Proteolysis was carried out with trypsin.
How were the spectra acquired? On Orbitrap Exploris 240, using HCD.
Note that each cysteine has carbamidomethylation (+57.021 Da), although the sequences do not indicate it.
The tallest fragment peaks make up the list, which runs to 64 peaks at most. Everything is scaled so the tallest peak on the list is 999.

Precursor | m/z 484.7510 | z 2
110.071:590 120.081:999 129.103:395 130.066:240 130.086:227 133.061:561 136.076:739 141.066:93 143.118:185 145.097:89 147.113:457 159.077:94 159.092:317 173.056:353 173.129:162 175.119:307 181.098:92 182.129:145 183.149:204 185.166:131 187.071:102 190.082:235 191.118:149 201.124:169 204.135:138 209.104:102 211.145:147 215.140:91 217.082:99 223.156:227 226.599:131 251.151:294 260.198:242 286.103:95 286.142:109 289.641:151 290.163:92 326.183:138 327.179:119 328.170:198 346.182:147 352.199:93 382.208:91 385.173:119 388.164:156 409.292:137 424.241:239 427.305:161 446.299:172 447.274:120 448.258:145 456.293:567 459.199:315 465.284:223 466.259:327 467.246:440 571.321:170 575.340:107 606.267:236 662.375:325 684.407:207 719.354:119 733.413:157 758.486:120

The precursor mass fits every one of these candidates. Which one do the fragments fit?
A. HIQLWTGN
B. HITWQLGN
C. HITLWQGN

Best fit: C
b and y ions matched to peaks: 3 for A, 4 for B and 6 for C.

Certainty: 0.99
Interpreted peaks: 133.061 (y1); 190.082 (y2); 251.151 (b2); 352.199 (b3); 465.284 (b4); 326.183 (b5++); 173.056 (y2-NH3); 447.274 (b4-H2O); 223.156 (a2); 110.071 (imm H); 159.092 (imm W)